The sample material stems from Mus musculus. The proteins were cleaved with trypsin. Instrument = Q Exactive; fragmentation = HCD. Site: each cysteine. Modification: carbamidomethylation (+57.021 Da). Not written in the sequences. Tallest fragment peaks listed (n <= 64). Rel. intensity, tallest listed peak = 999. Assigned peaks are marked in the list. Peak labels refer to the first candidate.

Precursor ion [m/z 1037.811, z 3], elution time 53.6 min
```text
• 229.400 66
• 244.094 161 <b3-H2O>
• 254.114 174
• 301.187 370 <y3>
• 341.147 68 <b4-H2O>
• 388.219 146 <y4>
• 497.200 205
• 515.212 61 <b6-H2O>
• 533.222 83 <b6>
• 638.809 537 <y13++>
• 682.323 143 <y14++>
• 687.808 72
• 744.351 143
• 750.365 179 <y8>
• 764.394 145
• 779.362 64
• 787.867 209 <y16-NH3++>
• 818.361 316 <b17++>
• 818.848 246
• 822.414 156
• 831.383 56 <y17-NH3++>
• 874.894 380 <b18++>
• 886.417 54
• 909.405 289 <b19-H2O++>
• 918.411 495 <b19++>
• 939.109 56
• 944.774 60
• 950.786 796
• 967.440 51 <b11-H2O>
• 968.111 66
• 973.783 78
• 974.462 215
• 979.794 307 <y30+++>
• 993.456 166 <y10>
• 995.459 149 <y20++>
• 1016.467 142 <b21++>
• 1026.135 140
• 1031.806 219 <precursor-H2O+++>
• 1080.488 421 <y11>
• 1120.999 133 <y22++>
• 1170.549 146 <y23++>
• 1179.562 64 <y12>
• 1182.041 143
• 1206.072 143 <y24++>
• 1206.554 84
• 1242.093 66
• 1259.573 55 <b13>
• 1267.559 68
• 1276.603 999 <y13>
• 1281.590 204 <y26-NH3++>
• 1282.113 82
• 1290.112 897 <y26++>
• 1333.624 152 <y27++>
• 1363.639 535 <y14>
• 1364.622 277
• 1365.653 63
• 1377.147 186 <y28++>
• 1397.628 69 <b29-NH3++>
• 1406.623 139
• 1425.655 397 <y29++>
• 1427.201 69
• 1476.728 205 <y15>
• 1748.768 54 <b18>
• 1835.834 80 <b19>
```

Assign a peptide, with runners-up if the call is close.
- SSSPSSPAAVNHHSSSDISPVSNESTSSSPGK (prob. 99%)